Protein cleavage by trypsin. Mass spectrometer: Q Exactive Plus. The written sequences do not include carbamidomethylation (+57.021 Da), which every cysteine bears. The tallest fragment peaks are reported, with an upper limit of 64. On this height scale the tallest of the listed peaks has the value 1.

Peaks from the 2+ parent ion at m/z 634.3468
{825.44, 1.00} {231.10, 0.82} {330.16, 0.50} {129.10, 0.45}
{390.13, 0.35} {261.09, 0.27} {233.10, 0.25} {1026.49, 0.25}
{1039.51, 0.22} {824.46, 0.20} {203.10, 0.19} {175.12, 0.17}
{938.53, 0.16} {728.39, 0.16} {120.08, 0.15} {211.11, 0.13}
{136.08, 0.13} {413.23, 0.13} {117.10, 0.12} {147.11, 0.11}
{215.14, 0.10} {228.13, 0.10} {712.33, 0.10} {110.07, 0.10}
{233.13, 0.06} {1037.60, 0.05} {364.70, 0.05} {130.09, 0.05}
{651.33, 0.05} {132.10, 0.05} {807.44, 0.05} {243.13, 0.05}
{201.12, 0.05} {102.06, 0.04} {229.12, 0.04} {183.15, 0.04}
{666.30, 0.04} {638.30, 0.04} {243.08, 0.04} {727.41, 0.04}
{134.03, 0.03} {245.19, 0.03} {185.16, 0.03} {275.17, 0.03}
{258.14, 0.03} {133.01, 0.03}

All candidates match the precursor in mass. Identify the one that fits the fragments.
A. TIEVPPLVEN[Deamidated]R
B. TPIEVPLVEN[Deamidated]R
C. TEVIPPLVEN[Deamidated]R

Answer: C (TEVIPPLVEN[Deamidated]R). Matched b and y ions by option: 6 for A, 3 for B and 9 for C.

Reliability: 0.95
Annotated peaks: 825.44 -> y7; 231.10 -> b2; 330.16 -> b3; 203.10 -> a2; 175.12 -> y1; 938.53 -> y8; 728.39 -> y6; 211.11 -> int. EV-H2O; 413.23 -> y7(2+); 1037.60 -> y9; 364.70 -> y6(2+); 651.33 -> int. PPLVEN[Deamidated]; 807.44 -> y7-H2O; 201.12 -> int. EV-CO; 102.06 -> immonium E; 229.12 -> int. EV